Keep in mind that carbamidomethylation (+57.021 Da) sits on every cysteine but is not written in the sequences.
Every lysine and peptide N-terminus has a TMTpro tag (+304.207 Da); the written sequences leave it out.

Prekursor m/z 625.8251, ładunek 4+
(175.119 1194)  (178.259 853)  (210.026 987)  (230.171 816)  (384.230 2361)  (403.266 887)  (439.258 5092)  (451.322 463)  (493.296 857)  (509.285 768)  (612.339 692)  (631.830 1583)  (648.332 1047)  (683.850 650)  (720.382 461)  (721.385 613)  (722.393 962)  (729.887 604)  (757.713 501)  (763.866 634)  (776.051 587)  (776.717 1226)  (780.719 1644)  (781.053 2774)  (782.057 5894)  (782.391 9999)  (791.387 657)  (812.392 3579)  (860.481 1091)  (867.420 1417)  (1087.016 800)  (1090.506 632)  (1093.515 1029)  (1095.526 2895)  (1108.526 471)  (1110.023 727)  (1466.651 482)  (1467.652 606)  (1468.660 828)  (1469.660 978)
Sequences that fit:
#1 TSIRDPCAGPVCDCKR (0.99)
Mods: only the fixed ones; Molecular formula: C90[13C]14H176N28[15N]4O32S3; Matched intensity: 33%; Bond coverage: 9 of 15; Source protein: Voltage-dependent calcium channel subunit alpha-2/delta-1 (Cacna2d1, O08532); Stretches of unproven order: T1-S2, I3-D5, P10-V11, C12-D13, C14-K15
Labelled peaks:
175.119  y1
384.230  y3++
439.258  b5++
493.296  b2
631.830  b9++
648.332  y8++
683.850  y9++
729.887  b11++
763.866  y10++
812.392  y11++
860.481  b5-NH3
867.420  b13++

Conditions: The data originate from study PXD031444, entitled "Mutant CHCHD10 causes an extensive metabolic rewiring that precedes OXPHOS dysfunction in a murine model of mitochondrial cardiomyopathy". The sample is from Mus musculus. Sample details: material: heart. Cleaved with trypsin. The peptide ions were fragmented by HCD; the mass spectrometer was Orbitrap Fusion Lumos.